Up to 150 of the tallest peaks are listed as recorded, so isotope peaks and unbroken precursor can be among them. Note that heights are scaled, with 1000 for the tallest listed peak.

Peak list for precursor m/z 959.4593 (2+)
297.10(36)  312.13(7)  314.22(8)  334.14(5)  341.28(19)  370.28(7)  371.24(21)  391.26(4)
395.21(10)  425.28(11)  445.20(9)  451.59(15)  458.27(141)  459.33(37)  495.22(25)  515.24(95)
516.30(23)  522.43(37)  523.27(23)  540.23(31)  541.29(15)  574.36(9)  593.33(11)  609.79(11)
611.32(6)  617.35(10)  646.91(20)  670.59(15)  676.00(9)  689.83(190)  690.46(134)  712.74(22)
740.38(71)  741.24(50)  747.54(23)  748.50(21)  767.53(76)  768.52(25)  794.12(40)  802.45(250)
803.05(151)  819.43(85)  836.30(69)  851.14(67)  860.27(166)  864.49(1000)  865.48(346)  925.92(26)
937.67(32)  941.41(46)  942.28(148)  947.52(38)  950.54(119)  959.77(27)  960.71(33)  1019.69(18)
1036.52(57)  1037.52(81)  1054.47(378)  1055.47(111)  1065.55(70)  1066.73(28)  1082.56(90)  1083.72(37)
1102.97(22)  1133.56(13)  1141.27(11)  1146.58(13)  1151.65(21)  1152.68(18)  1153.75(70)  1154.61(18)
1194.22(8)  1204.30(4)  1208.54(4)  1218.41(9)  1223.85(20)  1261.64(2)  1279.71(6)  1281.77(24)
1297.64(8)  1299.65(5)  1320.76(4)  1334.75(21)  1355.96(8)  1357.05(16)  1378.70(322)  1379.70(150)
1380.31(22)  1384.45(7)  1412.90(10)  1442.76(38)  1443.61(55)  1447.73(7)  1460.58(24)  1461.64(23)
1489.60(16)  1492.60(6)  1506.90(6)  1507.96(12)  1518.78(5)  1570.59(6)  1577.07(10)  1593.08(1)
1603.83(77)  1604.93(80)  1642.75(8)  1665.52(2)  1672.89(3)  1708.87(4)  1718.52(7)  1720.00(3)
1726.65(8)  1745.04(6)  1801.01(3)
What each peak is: y3 at 371.24, y4 at 458.27, y7 at 767.53, y8 at 864.49, y9 at 1082.56, y11 at 1281.77, y12 at 1378.70, y12++ at 689.83, y14 at 1603.83, y14++ at 802.45, y15++ at 860.27, b5 at 540.23, b8 at 836.30, b9 at 1054.47, b10 at 1151.65, b13 at 1460.58, y9-NH3 at 1065.55, b3-H2O at 297.10, b8-NH3 at 819.43, b9-H2O at 1036.52, b9-NH3 at 1037.52, b13-H2O at 1442.76, b13-NH3 at 1443.61, prec-H2O++ at 950.54, y4 isotope at 459.33, b5 isotope at 541.29, y7 isotope at 768.52, y8 isotope at 865.48, b9 isotope at 1055.47, y9-NH3 isotope at 1066.73, y9 isotope at 1083.72, b10 isotope at 1152.68, y12 isotope at 1379.70, b13 isotope at 1461.64, y14 isotope at 1604.93
Suggested sequence: QADPQPQAW(diox)PPPDSPVR
Match confidence: highly likely, 90%
Chemical formula: C84H124N24O28 | Precursor mass error: +1.2 ppm | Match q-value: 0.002 | Measured neutral mass: 1916.904 Da | Residues the ladder does not order: Q1-A2, P4-Q5, Q7-A8, P11-D13, P15-R17

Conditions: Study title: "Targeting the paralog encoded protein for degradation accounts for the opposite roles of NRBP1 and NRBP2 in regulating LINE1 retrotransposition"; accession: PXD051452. Origin (species): Homo sapiens. Sample details: strain: MCF-7; material: cells; extract: immunoprecipitate, in-gel trypsin digest. The digesting enzyme was trypsin. Fragments were measured at unit resolution, so match them within 0.5 m/z.